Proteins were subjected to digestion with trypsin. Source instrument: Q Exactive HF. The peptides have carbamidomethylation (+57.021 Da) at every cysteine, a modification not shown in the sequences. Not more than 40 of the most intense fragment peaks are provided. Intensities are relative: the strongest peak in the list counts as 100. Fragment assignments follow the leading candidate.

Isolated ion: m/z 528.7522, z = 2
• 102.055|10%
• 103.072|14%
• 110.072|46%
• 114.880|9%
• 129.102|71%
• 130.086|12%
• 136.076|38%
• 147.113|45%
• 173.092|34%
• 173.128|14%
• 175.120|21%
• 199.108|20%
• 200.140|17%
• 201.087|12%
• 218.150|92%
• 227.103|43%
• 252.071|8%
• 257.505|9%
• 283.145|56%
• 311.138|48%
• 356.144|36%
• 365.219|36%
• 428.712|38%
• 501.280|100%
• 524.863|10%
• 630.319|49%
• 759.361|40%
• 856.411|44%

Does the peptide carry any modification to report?
No, there is none to report.

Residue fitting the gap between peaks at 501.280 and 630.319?
gap=129.039; residue=glutamate (E); residue mass=129.043

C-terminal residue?
Arginine, symbol R.

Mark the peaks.
y1 = 175.120, y5 = 501.280, y6 = 630.319, y7 = 759.361, y8 = 856.411, y8++ = 428.712, b2 = 201.087, a2 = 173.092, internal-EPE = 356.144, imm E = 102.055

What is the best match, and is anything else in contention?
AEPEEPGATR
Estimated confidence: 0.99
Next best: none

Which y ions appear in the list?
y1, y5, y6, y7 and y8.